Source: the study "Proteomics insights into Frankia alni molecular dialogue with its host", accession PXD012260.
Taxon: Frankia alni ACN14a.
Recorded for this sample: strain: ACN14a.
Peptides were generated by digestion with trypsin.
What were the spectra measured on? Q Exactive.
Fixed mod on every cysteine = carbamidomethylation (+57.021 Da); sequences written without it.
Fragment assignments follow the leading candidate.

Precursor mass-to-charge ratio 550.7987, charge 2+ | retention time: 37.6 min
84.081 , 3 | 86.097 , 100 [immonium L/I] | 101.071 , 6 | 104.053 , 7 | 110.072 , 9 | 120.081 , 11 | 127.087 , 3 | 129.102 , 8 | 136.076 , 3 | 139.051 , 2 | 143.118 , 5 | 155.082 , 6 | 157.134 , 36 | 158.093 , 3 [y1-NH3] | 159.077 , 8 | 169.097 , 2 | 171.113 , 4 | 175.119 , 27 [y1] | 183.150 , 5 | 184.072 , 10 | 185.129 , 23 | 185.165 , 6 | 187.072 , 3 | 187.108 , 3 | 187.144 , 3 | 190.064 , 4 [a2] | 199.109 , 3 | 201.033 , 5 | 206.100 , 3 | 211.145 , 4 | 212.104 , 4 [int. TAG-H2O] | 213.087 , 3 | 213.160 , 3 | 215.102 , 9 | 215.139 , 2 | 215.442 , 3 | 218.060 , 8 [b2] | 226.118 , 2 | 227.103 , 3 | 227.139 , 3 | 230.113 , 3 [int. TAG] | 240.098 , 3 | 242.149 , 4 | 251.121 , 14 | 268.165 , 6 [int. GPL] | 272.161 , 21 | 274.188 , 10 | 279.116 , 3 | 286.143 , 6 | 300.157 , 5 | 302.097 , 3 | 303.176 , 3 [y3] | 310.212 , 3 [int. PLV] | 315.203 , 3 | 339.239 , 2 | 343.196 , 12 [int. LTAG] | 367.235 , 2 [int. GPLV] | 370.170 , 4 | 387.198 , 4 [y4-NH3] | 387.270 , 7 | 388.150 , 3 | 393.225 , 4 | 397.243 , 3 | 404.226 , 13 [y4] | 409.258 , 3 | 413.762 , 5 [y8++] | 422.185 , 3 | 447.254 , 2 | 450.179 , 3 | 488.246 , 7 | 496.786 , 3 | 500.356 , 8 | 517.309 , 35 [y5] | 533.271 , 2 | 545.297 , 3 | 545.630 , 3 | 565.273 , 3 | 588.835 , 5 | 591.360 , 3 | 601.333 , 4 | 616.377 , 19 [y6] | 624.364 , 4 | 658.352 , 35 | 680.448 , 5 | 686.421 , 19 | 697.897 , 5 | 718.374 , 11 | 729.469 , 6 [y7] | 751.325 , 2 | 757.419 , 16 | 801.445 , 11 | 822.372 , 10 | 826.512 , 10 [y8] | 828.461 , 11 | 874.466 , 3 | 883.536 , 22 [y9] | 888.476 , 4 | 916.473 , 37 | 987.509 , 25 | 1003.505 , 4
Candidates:
1) GCGPLVLTAGR	0.99
Error: +1.8 ppm
Matched intensity: 34%
Cleavages seen: 8 of 10
Protein: 1,4-dihydroxy-6-naphtoate synthase (mqnD, Q0RB30)
Protein positions: 91-101
Order taken from the database: G1-C2, A9-G10